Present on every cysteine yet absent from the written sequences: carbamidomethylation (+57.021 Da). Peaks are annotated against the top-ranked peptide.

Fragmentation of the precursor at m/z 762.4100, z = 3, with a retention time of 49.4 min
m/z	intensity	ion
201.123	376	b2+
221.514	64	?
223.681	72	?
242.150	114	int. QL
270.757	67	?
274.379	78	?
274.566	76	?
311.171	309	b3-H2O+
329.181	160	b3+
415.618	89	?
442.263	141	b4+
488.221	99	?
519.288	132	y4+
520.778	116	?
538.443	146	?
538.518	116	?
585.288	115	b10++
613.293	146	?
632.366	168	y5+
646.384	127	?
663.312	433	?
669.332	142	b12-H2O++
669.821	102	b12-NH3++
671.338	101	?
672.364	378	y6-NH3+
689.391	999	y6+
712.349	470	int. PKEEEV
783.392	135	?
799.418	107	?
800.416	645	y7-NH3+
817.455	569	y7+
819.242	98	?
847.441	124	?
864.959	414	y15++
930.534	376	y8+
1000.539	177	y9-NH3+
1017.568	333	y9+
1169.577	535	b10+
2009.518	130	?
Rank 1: VTQLDPKEEEVSLQGIN(+0.98)TRK
Estimated probability: 95%
Alternatives: none
PTMs: deamidation on N17 | Error: +7.5 ppm | Share of listed intensity explained: 74% | Protein match: Actin-binding protein WASF2 (WASF2, Q9Y6W5) | Neutral mass: 2284.208 Da

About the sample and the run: Sample organism: Homo sapiens. The sample: material: exosomes (extracellular vesicles) from AML blasts; clinical group: acute myeloid leukemia; method: LC-MS/MS, Q Exactive. Digestion was done with trypsin. Ions fragmented via HCD.